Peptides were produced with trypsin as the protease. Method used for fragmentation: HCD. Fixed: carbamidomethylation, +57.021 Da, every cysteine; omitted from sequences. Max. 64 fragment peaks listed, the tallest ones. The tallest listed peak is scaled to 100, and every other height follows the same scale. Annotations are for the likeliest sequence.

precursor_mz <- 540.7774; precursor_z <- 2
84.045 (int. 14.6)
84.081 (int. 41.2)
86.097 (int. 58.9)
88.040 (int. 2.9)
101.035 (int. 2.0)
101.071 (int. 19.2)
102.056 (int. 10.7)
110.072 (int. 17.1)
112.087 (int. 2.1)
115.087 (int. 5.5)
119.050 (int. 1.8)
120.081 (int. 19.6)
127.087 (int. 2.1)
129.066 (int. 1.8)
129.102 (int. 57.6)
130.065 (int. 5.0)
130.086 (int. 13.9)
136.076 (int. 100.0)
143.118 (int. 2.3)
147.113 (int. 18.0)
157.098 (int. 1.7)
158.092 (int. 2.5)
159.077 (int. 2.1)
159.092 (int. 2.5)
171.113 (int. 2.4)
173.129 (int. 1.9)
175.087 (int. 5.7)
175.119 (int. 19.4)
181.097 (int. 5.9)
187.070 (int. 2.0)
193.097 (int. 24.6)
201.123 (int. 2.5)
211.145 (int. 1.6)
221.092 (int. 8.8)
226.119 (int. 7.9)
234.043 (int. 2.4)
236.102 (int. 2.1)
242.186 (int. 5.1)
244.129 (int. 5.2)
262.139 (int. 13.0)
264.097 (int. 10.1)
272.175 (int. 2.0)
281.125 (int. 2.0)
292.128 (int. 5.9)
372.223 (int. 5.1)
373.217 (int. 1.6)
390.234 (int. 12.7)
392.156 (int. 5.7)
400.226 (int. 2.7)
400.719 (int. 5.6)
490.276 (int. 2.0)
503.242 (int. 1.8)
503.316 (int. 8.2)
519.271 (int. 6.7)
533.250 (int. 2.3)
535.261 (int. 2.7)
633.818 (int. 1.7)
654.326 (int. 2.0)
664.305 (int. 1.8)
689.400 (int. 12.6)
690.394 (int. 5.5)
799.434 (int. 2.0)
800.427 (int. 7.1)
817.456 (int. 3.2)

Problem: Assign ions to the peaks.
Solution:
| m/z | ion |
|---|---|
| 147.113 | y1 |
| 262.139 | y2 |
| 390.234 | y3 |
| 503.316 | y4 |
| 689.400 | y5 |
| 817.456 | y6 |
| 101.035 | b1 |
| 264.097 | b2 |
| 392.156 | b3 |
| 129.102 | y1-H2O |
| 130.086 | y1-NH3 |
| 244.129 | y2-H2O |
| 372.223 | y3-H2O |
| 800.427 | y6-NH3 |
| 400.226 | y6-H2O++ |
| 400.719 | y6-NH3++ |
| 236.102 | a2 |
| 242.186 | internal LK |
| 292.128 | internal YQ |
| 84.045 | Q-NH3 immonium |
| 84.081 | K-NH3 immonium |
| 86.097 | L/I immonium |
| 88.040 | D immonium |
| 101.071 | Q immonium |
| 136.076 | Y immonium |
| 159.092 | W immonium |

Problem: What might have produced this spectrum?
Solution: [+43.0058]-GYQWLKDK
P(correct): 99%

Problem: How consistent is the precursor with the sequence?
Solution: Computed m/z 540.7773, giving +0.2 ppm error.

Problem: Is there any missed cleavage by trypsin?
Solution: Yes, 1; the enzyme did not cut after K6.

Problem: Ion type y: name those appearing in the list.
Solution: y1, y2, y3, y4, y5 and y6.